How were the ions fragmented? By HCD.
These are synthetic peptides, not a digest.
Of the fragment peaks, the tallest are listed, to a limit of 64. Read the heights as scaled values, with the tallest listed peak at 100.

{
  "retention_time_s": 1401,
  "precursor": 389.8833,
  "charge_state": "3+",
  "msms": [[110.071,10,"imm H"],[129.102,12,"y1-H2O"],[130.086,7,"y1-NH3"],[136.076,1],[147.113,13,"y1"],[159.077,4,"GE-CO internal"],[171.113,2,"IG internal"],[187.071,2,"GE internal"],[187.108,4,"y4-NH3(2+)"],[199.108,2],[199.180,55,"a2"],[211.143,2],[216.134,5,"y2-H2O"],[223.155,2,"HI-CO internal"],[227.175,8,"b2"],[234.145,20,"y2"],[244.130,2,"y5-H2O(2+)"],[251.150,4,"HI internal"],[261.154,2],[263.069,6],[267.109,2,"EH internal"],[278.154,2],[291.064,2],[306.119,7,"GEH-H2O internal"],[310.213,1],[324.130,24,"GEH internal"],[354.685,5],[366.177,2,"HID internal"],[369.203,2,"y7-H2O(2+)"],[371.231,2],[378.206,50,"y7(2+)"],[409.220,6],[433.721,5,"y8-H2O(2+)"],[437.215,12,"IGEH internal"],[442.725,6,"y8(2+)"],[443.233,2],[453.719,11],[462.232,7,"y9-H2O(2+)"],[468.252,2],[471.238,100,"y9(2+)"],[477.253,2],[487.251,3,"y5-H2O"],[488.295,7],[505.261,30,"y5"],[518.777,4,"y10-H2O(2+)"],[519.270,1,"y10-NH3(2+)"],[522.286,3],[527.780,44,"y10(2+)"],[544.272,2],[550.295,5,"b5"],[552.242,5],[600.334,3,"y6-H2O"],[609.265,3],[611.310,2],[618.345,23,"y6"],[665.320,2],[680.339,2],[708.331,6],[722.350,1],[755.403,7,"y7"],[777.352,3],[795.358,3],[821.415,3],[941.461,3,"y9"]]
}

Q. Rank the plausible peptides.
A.
- LIGEHIDGVSK - 0.99

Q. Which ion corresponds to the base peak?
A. Peak at m/z 471.238, assigned y9(2+): the last 9 residues (GEHIDGVSK), charge 2+.